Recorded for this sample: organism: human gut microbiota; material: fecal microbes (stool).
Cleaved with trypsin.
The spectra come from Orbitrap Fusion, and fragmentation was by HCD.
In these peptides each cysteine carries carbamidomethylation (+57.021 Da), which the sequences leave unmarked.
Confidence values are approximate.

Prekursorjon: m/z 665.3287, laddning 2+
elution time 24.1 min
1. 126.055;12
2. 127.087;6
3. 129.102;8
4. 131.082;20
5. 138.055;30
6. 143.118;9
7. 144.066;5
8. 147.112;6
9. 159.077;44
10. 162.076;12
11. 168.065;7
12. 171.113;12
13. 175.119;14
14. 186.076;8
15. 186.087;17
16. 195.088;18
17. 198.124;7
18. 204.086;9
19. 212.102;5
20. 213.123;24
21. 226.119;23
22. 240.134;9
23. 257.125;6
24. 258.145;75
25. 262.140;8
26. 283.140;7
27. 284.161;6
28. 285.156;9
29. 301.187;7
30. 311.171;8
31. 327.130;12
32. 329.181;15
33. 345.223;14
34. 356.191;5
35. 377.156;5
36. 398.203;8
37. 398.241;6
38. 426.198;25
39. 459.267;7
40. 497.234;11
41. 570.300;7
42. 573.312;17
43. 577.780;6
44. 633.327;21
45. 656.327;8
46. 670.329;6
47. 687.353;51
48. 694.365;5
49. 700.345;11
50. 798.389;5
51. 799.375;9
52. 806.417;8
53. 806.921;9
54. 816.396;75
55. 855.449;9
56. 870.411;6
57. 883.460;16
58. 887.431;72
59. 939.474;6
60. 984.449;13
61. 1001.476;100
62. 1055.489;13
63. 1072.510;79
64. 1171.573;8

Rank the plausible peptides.
KEANAYDFIMK (high)

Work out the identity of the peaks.
129.102 -> y1-H2O; 147.112 -> y1; 186.087 -> internal AN; 240.134 -> b2-H2O; 257.125 -> internal ANA; 258.145 -> b2; 301.187 -> a3; 311.171 -> b3-H2O; 329.181 -> b3; 426.198 -> b4-NH3; 497.234 -> b5-NH3; 656.327 -> prec-H2O²⁺; 798.389 -> y6-H2O; 799.375 -> y6-NH3; 816.396 -> y6; 870.411 -> y7-NH3; 887.431 -> y7; 984.449 -> y8-NH3; 1001.476 -> y8; 1055.489 -> y9-NH3; 1072.510 -> y9

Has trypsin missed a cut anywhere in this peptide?
Count: 1. Location: after K1.

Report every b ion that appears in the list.
b2 and b3.